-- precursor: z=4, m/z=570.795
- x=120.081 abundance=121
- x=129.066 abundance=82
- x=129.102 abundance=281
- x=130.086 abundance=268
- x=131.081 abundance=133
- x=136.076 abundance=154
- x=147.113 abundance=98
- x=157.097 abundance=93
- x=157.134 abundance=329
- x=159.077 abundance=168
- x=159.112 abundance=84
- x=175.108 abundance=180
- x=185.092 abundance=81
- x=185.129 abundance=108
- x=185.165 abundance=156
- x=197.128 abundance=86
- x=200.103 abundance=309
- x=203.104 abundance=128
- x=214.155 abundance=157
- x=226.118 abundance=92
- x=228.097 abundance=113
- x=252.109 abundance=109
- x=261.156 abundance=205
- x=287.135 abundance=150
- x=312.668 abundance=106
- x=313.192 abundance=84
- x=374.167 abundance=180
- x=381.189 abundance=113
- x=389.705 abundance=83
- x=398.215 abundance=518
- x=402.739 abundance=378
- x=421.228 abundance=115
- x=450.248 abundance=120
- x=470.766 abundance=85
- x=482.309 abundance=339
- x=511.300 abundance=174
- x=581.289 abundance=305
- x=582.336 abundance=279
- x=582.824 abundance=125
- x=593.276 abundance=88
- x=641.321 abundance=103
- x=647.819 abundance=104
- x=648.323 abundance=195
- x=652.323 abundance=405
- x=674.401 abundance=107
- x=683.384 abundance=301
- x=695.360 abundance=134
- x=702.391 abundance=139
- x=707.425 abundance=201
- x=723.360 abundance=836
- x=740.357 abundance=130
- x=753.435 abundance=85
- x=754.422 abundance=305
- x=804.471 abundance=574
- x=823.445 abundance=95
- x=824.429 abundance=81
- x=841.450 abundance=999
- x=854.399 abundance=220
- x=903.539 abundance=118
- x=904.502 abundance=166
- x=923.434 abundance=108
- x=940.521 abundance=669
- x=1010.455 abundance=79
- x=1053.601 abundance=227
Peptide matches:
- ALQHMAAMSSAQIVSATAIHNK [near certain, 99%]
Elemental formula: C96H162N30O30S2 | Explained intensity: 65% | Bond coverage: 17 of 21 | Protein match: Transcriptional enhancer factor TEF-1 (TEAD1, P28347) | Residues: 118-139 | Taxon: Homo sapiens | Measured neutral mass: 2279.151 Da
Ion assignments:
- y1-H2O, 129.102
- y1-NH3, 130.086
- y2 2+, 131.081
- y1, 147.113
- a2, 157.134
- internal SA, 159.077
- b2, 185.129
- internal AQ, 200.103
- internal HN, 252.109
- y2, 261.156
- internal SAQ, 287.135
- b3, 313.192
- internal SSAQ, 374.167
- y3-NH3, 381.189
- y3, 398.215
- y8 2+, 421.228
- b4, 450.248
- y9 2+, 470.766
- y4, 511.300
- b5, 581.289
- y5, 582.336
- y11-NH3 2+, 582.824
- b6, 652.323
- y6, 683.384
- b7, 723.360
- y7, 754.422
- y8-H2O, 823.445
- y8-NH3, 824.429
- y8, 841.450
- b8, 854.399
- b9-H2O, 923.434
- y9, 940.521
- b10-H2O, 1010.455
- y10, 1053.601
Likely interfering peptide: TTTGPPHLVPPQPLPR [z=3] - b2 203.104, y4 482.309, y6 707.425, y7 804.471, y8 903.539

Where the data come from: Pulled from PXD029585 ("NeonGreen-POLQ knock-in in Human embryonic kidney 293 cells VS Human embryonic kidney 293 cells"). The sample material stems from Homo sapiens. The sample: strain: HEK-293T; material: nuclear extract; extract: mNeonGreen-Trap immunoprecipitation. Protein cleavage by trypsin. Spectra were acquired by HCD fragmentation; the instrument was Orbitrap Exploris 480.